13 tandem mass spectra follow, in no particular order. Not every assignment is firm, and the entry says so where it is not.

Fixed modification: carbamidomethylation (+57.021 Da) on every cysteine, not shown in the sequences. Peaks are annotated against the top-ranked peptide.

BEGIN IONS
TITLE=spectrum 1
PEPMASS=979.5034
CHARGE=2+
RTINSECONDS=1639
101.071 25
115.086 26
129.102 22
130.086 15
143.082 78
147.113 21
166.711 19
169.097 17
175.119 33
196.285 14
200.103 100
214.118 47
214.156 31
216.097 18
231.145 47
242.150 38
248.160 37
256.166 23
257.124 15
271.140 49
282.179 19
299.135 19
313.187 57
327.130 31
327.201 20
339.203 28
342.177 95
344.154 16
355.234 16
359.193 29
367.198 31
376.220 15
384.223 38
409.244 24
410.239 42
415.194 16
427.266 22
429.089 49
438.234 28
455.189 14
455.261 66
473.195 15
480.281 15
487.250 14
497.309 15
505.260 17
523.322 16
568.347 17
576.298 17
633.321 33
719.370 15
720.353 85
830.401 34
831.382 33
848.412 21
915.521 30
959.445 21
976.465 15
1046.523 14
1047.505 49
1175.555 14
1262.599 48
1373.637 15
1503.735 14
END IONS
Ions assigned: AQ internal = 200.103; b4 = 342.177; y7 = 720.353; b2 = 143.082; b5 = 455.261; AQL internal = 313.187; AAQ internal = 271.140; y10 = 1047.505; y12 = 1262.599; b3 = 214.118; AAQL internal = 384.223; QL internal = 242.150; y2 = 248.160; y8-H2O = 830.401; y6 = 633.321; y8-NH3 = 831.382; QL-CO internal = 214.156; y3-NH3 = 359.193; b5-NH3 = 438.234; a2 = 115.086; imm Q = 101.071; a5 = 427.266; y1-H2O = 129.102; y9-NH3 = 959.445; y1 = 147.113; y8 = 848.412; QS internal = 216.097; b6 = 568.347; y5 = 576.298; y4 = 505.260; QLL internal = 355.234; QSQ internal = 344.154; QSQA internal = 415.194; y1-NH3 = 130.086; QQ internal = 257.124; y3 = 376.220; y13-NH3 = 1373.637; y9 = 976.465; y11 = 1175.555; y4-H2O = 487.250; y14 = 1503.735
Suggested sequence: AAAQLLQSQAQQSGAQ[+0.9840]QTK
Certainty: 0.90
Also possible: AAAQLLQSQAQQSGAQQ[+0.9840]TK, 0.05

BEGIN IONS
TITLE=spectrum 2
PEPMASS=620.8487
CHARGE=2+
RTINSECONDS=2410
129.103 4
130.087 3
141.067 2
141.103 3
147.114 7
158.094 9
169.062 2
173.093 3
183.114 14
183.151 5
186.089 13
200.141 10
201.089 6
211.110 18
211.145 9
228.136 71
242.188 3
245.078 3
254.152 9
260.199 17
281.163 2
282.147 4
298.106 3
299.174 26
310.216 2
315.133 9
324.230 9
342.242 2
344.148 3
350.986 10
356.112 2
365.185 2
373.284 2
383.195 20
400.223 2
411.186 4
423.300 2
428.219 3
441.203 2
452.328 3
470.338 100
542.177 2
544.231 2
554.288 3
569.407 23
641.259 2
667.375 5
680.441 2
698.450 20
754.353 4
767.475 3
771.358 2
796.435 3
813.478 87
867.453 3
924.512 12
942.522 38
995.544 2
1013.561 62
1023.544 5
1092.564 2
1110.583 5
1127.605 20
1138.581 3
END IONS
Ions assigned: y4 = 470.338; y7 = 813.478; b2 = 228.136; y9 = 1013.561; y8 = 942.522; b3 = 299.174; y5 = 569.407; y6 = 698.450; y10 = 1127.605; b2-NH3 = 211.110; y2 = 260.199; NA internal = 186.089; y8-H2O = 924.512; a2 = 200.141; PI internal = 211.145; NA-CO internal = 158.094; NAE internal = 315.133; PIL internal = 324.230; y1 = 147.114; AE internal = 201.089; y10-NH3 = 1110.583; PI-CO internal = 183.151; b3-NH3 = 282.147; y1-H2O = 129.103; b4-NH3 = 411.186; AE-CO internal = 173.093; N[+0.9840]EV internal = 344.148; b4 = 428.219; EN[+0.9840] internal = 245.078; y4-H2O = 452.328; y2-H2O = 242.188; y1-NH3 = 130.087; b3-H2O = 281.163; y9-H2O = 995.544; a4 = 400.223; y6-H2O = 680.441; y3 = 373.284; b7 = 771.358; VPI internal = 310.216; VPIL internal = 423.300; N[+0.9840]EVP internal = 441.203
Suggested sequence: INAEN[+0.9840]EVPILK
Certainty: 0.99

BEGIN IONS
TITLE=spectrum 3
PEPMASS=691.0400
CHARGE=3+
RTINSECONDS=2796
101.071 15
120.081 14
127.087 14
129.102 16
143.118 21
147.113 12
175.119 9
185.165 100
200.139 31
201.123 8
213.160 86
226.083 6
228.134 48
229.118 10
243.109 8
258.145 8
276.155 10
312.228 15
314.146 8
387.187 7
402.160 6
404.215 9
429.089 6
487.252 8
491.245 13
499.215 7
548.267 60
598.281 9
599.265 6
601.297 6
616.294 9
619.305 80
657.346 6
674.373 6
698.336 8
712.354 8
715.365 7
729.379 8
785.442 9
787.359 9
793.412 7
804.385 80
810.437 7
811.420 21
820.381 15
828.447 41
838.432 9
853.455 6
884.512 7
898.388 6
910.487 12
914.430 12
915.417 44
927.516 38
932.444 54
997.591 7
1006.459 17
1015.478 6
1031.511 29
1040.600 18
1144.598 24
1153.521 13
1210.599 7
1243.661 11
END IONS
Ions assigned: a2 = 185.165; b2 = 213.160; y8 = 804.385; y6 = 619.305; y5 = 548.267; y9 = 932.444; VQ internal = 228.134; y9-NH3 = 915.417; b7 = 828.447; b8 = 927.516; VQ-CO internal = 200.139; y10 = 1031.511; y11 = 1144.598; b7-NH3 = 811.420; b9 = 1040.600; y1-H2O = 129.102; b3 = 312.228; imm Q = 101.071; y4 = 491.245; y1 = 147.113; y9-H2O = 914.430; b8-NH3 = 910.487; y12 = 1243.661; y2 = 276.155; VE internal = 229.118; y3 = 404.215; y8-NH3 = 787.359; VE-CO internal = 201.123; QN internal = 243.109; QNA internal = 314.146; y2-H2O = 258.145; DTK[+43.0058]V internal = 487.252; b7-H2O = 810.437; y3-NH3 = 387.187; b6 = 657.346; GSQE internal = 402.160; y6-H2O = 601.297
Suggested sequence: VLVEDTK[+43.0058]VLVQNAAGSQEK
Certainty: 0.99

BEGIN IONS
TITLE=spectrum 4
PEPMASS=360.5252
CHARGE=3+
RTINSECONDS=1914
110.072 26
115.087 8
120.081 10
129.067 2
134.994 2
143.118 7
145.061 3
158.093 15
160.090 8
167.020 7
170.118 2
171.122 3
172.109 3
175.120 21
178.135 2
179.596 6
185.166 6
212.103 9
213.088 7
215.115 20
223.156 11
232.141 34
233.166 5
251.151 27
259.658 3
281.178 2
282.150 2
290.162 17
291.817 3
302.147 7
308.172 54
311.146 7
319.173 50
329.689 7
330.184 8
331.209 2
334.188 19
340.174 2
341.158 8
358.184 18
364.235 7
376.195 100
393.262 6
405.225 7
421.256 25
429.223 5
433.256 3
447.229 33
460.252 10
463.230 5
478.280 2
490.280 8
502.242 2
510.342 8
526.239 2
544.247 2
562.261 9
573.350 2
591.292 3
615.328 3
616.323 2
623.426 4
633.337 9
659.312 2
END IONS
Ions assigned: y4 = 376.195; b3 = 308.172; y3 = 319.173; y2 = 232.141; y5 = 447.229; LH internal = 251.151; imm H = 110.072; b4 = 421.256; y1 = 175.120; y2-NH3 = 215.115; y4-H2O = 358.184; b3-H2O = 290.162; y1-NH3 = 158.093; LH-CO internal = 223.156; y6 = 562.261; b6 = 633.337; y3^2 = 160.090; LHL internal = 364.235; y3-NH3 = 302.147; a2 = 143.118; PD internal = 213.088; a4 = 393.262; y4-H2O^2 = 179.596; y5-H2O = 429.223; HLPD internal = 463.230; b6-H2O = 615.328; GS internal = 145.061; b5^2 = 259.658; y6-H2O = 544.247; y7 = 659.312; AG internal = 129.067
Suggested sequence: GLHLPDAGSGR
Certainty: 0.99

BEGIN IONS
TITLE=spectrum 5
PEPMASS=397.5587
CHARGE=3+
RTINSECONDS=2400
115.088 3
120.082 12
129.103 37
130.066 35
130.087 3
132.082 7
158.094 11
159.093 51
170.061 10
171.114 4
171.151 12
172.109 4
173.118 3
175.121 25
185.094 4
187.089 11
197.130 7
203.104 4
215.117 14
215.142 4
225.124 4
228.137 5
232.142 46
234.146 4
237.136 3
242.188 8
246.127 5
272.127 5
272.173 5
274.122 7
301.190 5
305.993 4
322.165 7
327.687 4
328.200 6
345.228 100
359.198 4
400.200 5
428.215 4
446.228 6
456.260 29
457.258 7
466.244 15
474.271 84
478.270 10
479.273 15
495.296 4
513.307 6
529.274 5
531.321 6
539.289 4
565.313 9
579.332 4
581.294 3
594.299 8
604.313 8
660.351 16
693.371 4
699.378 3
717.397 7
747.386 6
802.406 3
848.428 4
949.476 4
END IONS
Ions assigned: y3 = 345.228; y4 = 474.271; imm W = 159.093; y2 = 232.142; y4-H2O = 456.260; y1 = 175.121; y5 = 660.351; y8-H2O^2 = 466.244; y2-NH3 = 215.117; y1-NH3 = 158.094; b2 = 242.188; y5-NH3^2 = 322.165; SW internal = 274.122; b6 = 717.397; y3-NH3 = 328.200; y6 = 747.386; b5 = 531.321; b5-H2O = 513.307; SW-CO internal = 246.127; TT-H2O internal = 185.094; TT internal = 203.104; LG internal = 171.114; y7 = 848.428; y9^2 = 539.289; b6^2 = 359.198; y8 = 949.476; y3^2 = 173.118; b6-H2O = 699.378
Suggested sequence: LKTTSWELGR
Certainty: 0.99

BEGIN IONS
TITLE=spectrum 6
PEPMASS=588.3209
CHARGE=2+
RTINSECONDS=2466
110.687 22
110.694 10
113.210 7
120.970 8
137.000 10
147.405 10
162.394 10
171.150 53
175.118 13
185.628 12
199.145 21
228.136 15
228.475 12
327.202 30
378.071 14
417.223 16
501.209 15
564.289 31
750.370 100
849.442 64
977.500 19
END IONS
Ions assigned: y5 = 750.370; y6 = 849.442; a2 = 171.150; y4 = 564.289; b3 = 327.202; b2 = 199.145; y7 = 977.500; y3 = 417.223; VQ internal = 228.136; y1 = 175.118
Suggested sequence: VVQVWFQNR
Certainty: 0.99

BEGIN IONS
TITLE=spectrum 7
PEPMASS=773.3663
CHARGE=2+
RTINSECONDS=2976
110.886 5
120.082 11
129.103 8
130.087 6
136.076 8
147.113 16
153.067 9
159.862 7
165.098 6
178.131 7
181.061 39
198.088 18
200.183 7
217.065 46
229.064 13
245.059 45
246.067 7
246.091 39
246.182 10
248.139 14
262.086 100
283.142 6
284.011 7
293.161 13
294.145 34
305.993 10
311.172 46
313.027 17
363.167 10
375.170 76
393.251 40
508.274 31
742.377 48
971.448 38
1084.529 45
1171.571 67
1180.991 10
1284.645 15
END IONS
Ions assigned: b2 = 262.086; b3 = 375.170; y10 = 1171.571; y6 = 742.377; b3-CH4SO = 311.172; b2-NH3 = 245.059; y9 = 1084.529; y3 = 393.251; y8 = 971.448; y4 = 508.274; b2-CH4SO = 198.088; y1 = 147.113; y11 = 1284.645; imm F = 120.082; y2 = 246.182; y1-H2O = 129.103; imm Y = 136.076; y1-NH3 = 130.087
Suggested sequence: M[+15.9949]NLSLNDAYDFVK
Certainty: 0.99

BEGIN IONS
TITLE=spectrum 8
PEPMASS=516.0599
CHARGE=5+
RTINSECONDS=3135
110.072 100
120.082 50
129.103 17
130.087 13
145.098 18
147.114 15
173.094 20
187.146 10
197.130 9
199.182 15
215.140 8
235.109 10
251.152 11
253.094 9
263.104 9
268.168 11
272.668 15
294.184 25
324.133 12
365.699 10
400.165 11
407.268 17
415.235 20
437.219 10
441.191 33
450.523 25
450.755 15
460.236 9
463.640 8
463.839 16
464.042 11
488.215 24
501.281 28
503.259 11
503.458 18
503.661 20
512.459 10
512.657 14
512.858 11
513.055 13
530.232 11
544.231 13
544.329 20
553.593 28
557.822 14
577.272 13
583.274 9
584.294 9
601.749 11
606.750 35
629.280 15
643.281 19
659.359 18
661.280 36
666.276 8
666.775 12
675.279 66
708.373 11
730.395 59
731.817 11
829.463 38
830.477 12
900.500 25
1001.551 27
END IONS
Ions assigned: imm H = 110.072; b11^2 = 675.279; y6 = 730.395; imm F = 120.082; y7 = 829.463; b10^2 = 606.750; y9^2 = 501.281; y9 = 1001.551; y8 = 900.500; b11^3 = 450.523; y2 = 294.184; b12^3 = 488.215; y4 = 544.329; prec-CH4SO^5+2i = 503.661; y7^2 = 415.235; TA internal = 173.094; TA-CO internal = 145.098; y5 = 659.359; prec-CH4SO^5+i = 503.458; y1-H2O = 129.103; y3 = 407.268; y20^5+i = 463.839; y1 = 147.114; y4^2 = 272.668; y8^2 = 450.755; prec-NH3^5 = 512.657; y10^2 = 557.822; y1-NH3 = 130.087; prec-NH3^5+2i = 513.055; b11-H2O^2+i = 666.775; ADH internal = 324.133; prec-CH4SO^5 = 503.259; prec-NH3^5+i = 512.858; y20^5+2i = 464.042; HL internal = 251.152; b12^2 = 731.817; b3 = 400.165; IT-CO internal = 187.146; prec-H2O^5 = 512.459; ADHL internal = 437.219; y6^2 = 365.699; a2 = 235.109; DH internal = 253.094; b2 = 263.104; b15^3 = 583.274; IT-H2O internal = 197.130; IT internal = 215.140; b11-H2O^2 = 666.276; y20^5 = 463.640
Suggested sequence: FDHM[+15.9949]QQHSGQHLITAVADHLFK
Certainty: 0.99

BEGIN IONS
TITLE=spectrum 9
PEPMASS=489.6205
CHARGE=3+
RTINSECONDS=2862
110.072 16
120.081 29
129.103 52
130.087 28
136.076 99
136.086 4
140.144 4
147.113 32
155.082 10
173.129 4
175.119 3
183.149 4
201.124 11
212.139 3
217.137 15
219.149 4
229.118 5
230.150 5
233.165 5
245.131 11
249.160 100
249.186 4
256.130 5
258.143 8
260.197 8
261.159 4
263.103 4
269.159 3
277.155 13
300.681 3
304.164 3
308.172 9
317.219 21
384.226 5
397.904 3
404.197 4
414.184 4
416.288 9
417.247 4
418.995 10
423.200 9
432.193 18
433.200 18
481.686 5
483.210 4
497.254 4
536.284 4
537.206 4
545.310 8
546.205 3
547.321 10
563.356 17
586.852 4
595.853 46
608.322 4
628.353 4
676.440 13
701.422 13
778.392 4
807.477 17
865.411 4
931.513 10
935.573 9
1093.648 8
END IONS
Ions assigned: a2 = 249.160; imm Y = 136.076; y1-H2O = 129.103; y11^2 = 595.853; y1 = 147.113; imm F = 120.081; y1-NH3 = 130.087; y3 = 317.219; y7 = 807.477; y5 = 563.356; MI-CO internal = 217.137; y6 = 676.440; b2 = 277.155; MI internal = 245.131; y10^2 = 547.321; PG internal = 155.082; y4 = 416.288; y8 = 935.573; y2 = 260.197; y10 = 1093.648; PGT internal = 256.130; PGTK internal = 384.226; TK internal = 230.150; IF-CO internal = 233.165; IF internal = 261.159; IFVG internal = 417.247; PGTKMI internal = 628.353; y11-H2O^2 = 586.852; TK-H2O internal = 212.139; FVG internal = 304.164
Suggested sequence: YIPGTKMIFVGIK
Certainty: 0.99

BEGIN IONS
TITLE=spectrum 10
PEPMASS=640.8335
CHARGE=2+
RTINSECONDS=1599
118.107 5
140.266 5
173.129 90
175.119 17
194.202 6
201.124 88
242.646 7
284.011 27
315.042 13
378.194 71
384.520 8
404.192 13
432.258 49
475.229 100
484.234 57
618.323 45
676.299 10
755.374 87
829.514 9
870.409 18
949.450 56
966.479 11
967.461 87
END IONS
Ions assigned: y8-H2O^2 = 475.229; a2 = 173.129; b2 = 201.124; y6 = 755.374; y8 = 967.461; y6^2 = 378.194; y8^2 = 484.234; y8-H2O = 949.450; y3 = 432.258; y5 = 618.323; y7 = 870.409; y1 = 175.119
Suggested sequence: SIIPN[+0.9840]HADKER
Certainty: 0.99

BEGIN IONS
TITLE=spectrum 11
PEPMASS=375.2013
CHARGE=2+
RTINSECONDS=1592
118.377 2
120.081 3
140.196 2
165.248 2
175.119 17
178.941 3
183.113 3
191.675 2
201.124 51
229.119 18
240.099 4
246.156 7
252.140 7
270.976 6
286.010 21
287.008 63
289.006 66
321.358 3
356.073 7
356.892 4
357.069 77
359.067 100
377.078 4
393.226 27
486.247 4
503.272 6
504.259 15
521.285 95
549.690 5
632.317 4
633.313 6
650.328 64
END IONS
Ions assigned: y4 = 521.285; y5 = 650.328; a2 = 201.124; y3 = 393.226; b2 = 229.119; y1 = 175.119; y4-NH3 = 504.259; y2 = 246.156; y4-H2O = 503.272; y5-H2O = 632.317; imm F = 120.081
Suggested sequence: VEQFAR
Certainty: 0.99

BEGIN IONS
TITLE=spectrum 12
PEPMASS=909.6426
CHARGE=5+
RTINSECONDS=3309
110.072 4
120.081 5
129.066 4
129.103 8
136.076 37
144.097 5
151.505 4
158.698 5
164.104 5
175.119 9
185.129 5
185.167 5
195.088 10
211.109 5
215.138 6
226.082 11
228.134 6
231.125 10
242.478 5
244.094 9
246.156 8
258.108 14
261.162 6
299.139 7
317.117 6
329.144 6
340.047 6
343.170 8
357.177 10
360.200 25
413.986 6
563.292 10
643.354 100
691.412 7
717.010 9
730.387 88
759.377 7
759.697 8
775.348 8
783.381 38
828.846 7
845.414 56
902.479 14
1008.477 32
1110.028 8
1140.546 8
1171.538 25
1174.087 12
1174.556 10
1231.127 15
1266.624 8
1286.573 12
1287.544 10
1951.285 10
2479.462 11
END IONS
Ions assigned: y6 = 643.354; y7 = 730.387; y8 = 845.414; imm Y = 136.076; y9 = 1008.477; y10 = 1171.538; y3 = 360.200; EQ internal = 258.108; b21^2 = 1174.087; y11 = 1286.573; VEQ internal = 357.177; QD internal = 244.094; y1 = 175.119; y3-NH3 = 343.170; y2 = 246.156; b20^3 = 759.377; AQE internal = 329.144; LN internal = 228.134; LA internal = 185.129; imm F = 120.081; imm H = 110.072
Suggested sequence: KHEAFESDLAAHQDRVEQIAAIAQELNELDYYDSPSVNAR at M+1
Certainty: 0.85
Also possible: none of these, 0.15

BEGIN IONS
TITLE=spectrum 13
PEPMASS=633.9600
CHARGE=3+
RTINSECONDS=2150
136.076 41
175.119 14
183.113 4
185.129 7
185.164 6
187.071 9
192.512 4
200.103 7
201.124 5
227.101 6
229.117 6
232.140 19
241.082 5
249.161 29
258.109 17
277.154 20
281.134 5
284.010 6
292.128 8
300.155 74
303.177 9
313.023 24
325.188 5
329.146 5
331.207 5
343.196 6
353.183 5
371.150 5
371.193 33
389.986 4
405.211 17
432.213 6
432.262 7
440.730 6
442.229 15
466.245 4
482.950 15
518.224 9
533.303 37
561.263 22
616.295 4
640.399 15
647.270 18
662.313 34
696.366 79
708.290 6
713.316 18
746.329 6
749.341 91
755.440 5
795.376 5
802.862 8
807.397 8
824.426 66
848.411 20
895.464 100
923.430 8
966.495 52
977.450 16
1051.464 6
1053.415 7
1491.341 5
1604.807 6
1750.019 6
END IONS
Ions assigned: y6 = 749.341; imm Y = 136.076; y5 = 662.313; a2 = 249.161; y4 = 561.263; b2 = 277.154; y7 = 848.411; b3 = 405.211; y8 = 977.450; y1 = 175.119; y2 = 303.177; YQPE internal = 518.224; y3 = 432.213; y4^2 = 281.134
Suggested sequence: LYQPEYQ[+0.9840]EVSTEEQR
Certainty: 0.55
Also possible: LYQPEYQEVSTEEQR at M+1, 0.45

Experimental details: Sample species: Homo sapiens. Cleavage enzyme: trypsin. Fragmentation mode: HCD.